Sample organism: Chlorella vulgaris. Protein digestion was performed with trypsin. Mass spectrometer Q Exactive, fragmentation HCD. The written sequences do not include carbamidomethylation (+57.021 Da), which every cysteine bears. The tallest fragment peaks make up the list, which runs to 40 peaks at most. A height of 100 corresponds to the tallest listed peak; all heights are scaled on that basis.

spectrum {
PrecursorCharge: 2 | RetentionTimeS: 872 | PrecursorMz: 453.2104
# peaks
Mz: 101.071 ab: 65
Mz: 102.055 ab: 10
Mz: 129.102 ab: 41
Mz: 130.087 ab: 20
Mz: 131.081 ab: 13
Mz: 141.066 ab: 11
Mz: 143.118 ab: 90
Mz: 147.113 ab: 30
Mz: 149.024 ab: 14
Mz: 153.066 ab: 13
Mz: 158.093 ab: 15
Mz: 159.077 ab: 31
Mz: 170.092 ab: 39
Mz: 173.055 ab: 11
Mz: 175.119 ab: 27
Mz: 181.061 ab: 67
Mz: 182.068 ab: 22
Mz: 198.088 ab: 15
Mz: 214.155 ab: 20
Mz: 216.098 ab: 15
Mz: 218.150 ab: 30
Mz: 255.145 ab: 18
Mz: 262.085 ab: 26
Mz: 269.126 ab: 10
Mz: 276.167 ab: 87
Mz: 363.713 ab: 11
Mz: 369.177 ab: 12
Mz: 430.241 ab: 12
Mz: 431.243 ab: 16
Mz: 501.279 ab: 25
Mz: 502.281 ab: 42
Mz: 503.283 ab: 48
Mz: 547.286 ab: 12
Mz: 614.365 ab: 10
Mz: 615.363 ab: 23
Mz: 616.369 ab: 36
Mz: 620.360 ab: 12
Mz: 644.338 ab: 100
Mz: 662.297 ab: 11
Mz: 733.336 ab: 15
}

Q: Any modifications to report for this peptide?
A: Yes, it has oxidation on M2.

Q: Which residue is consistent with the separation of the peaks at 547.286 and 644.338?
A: Gap of 97.052 observed, consistent with residue mass 97.053 for proline (P).

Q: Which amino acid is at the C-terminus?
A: R (arginine).

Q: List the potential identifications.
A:
1. NM(+15.99)PGVDTR (99%)

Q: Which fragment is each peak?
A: 158.093 (y1-NH3), 175.119 (y1), 198.088 (b2-CH4SO), 262.085 (b2), 276.167 (y2), 369.177 (internal PGVD), 547.286 (y5), 644.338 (y6)

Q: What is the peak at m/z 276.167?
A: Assignment for m/z 276.167: y2, i.e. the last 2 residues (TR), charge 1+.